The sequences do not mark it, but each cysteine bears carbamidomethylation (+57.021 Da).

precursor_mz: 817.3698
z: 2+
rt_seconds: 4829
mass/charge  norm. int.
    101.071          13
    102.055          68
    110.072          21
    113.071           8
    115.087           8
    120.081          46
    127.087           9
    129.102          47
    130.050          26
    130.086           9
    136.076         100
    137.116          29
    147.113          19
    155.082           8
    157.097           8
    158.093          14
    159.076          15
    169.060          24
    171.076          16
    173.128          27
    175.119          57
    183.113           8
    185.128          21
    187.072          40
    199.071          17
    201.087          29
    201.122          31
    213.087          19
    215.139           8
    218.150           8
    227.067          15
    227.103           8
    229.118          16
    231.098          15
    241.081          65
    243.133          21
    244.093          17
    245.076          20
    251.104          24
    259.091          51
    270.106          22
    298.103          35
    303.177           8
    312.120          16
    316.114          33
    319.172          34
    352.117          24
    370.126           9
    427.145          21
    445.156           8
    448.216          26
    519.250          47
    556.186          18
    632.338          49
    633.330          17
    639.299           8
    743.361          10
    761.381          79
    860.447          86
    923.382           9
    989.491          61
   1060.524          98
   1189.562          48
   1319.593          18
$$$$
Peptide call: EGEEEAEVELAESGR
Estimated probability: 99%
Mods: none
Explained intensity: 63%
From protein: Myosin-14 (MYH14, Q7Z406)
Location: 73-87
Neutral mass: 1632.725 Da
Residues the ladder does not order: E1-G2, S13-G14
Annotated peaks: 175.119 = y1+, 319.172 = y3+, 448.216 = y4+, 519.250 = y5+, 632.338 = y6+, 761.381 = y7+, 860.447 = y8+, 989.491 = y9+, 1060.524 = y10+, 1189.562 = y11+, 187.072 = b2+, 316.114 = b3+, 445.156 = b4+, 158.093 = y1-NH3+, 743.361 = y7-H2O+, 169.060 = b2-H2O+, 298.103 = b3-H2O+, 427.145 = b4-H2O+, 556.186 = b5-H2O+, 102.055 = a1+, 159.076 = a2+, 185.128 = int. LA, 201.087 = int. EA, 201.122 = int. EV-CO, 215.139 = int. EL-CO, 229.118 = int. EV, 231.098 = int. EE-CO, 241.081 = int. EE-H2O, 243.133 = int. EL, 259.091 = int. EE

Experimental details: Source organism: Homo sapiens. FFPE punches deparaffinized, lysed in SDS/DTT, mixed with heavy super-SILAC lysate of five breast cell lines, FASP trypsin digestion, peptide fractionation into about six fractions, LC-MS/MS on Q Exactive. The sample: material: breast tumour tissue (FFPE) spiked with super-SILAC mix. How were the ions fragmented? By HCD.